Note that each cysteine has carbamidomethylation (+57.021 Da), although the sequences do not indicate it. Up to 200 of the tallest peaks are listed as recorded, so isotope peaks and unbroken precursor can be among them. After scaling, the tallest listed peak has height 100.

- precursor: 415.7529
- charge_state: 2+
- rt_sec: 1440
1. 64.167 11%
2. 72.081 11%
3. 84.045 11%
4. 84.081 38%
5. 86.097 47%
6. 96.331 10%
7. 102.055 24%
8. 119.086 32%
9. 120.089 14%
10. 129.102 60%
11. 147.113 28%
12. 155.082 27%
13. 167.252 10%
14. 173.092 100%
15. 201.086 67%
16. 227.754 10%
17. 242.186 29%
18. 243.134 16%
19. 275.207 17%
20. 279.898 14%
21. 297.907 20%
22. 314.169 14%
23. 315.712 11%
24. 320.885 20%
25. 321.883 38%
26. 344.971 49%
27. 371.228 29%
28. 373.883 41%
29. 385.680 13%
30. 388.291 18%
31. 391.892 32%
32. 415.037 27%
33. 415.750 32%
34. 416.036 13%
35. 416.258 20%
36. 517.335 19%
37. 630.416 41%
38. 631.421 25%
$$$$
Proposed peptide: AELELKK (0.99)
Modifications: none | Formula: C37H67N9O12 | Precursor mass error: +0.4 ppm | Share of listed intensity explained: 60% | Bond coverage: 5 of 6 | Protein: superoxide dismutase (BATR1942_08335, A0ABM5LXD3) | Location: 119-125 | Taxon: Bacillus atrophaeus | Order not shown by the fragments: A1-E2
Identified fragments: 84.045 immonium E-H2O, 84.081 immonium K-NH3, 86.097 immonium L/I, 102.055 immonium E, 129.102 y1-H2O+, 147.113 y1+, 173.092 a2+, 201.086 b2+, 242.186 int(LK), 243.134 int(EL), 275.207 y2+, 314.169 b3+, 315.712 y5++, 371.228 y6-H2O++, 388.291 y3+, 415.750 parent++, 517.335 y4+, 630.416 y5+, 631.421 y5+ 13C

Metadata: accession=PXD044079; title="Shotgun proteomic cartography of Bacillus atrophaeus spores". Source organism: Bacillus atrophaeus ATCC 9372. Experimental condition: strain: ATCC 9372; material: spores; extract: SDS-PAGE single band, trypsin digest. Peptides were produced with trypsin as the protease. These spectra were measured on Q Exactive HF.